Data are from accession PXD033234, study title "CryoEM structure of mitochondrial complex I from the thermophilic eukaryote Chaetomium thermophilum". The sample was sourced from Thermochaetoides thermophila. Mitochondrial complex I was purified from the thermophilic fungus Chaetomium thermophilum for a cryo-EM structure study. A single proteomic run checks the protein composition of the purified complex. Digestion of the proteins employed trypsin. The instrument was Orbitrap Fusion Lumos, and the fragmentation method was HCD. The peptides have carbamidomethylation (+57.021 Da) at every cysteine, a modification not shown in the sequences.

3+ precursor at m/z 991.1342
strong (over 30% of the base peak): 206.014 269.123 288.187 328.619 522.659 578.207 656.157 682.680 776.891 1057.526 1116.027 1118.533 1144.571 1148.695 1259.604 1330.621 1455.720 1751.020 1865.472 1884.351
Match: AKFECGESLEPNGPPVDSPAIEEEELK
Assignment confidence: 0.60
Measured neutral mass: 2970.381 Da
Matched peaks: y10 at 1144.571, y11 at 1259.604, y13 at 1455.720, y14++ at 776.891, PNG internal at 269.123